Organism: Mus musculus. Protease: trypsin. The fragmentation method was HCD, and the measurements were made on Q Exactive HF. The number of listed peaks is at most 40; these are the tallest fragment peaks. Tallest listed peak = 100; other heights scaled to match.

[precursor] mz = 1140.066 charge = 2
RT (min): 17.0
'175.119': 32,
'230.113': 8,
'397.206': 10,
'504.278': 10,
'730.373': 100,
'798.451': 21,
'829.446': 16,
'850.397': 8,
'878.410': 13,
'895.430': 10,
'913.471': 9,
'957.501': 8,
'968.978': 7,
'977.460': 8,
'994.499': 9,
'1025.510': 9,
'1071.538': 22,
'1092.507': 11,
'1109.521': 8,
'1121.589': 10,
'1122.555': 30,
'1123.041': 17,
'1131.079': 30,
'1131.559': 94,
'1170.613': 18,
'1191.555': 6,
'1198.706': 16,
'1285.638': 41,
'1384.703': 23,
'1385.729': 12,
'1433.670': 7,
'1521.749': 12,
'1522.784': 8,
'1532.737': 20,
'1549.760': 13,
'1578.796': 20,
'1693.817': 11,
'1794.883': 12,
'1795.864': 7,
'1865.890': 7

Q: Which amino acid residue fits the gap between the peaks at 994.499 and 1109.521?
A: The residue mass of aspartate (D) is 115.027, which matches the gap of 115.022.

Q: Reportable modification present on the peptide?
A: Nope.

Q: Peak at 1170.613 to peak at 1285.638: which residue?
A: Gap 115.025: aspartate (D), residue mass 115.027.

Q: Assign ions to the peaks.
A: 175.12 [y1 +R]; 504.28 [y4 +TLD]; 730.37 [y6 +PE]; 829.45 [y7 +V]; 957.50 [y8 +Q]; 1071.54 [y9 +N]; 1170.61 [y10 +V]; 1285.64 [y11 +D]; 1384.70 [y12 +V]; 1521.75 [y13 +H]; 1578.80 [y14 +G]; 1693.82 [y15 +D]; 1794.88 [y16 +T]; 1865.89 [y17 +A]; 968.98 [y18^2+ +A]; 1025.51 [y19^2+ +L]; 230.11 [b2 +QT]; 895.43 [b9]; 994.50 [b10 +V]; 1109.52 [b11 +D]; 1549.76 [b15]; 397.21 [b4-NH3]; 878.41 [b9-NH3]; 977.46 [b10-NH3]; 1092.51 [b11-NH3]; 1191.56 [b12-NH3]; 1433.67 [b14-NH3]; 1532.74 [b15-NH3]; 1131.08 [prec-H2O^2+]; 1131.56 [prec-NH3^2+]

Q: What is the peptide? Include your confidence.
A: {"QTLAATDGHVDVNQVPETLDR": "99%"}

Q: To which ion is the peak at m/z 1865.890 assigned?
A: The m/z 1865.890 peak is y17, meaning the last 17 residues (ATDGHVDVNQVPETLDR), charge 1+.

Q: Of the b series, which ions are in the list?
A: b2, b9, b10, b11 and b15.

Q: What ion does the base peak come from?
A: The peak at m/z 730.373 comes from y6, that is, the last 6 residues (PETLDR), charge 1+.

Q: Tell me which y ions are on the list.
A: y1, y4, y6, y7, y8, y9, y10, y11, y12, y13, y14, y15, y16, y17, y18 and y19.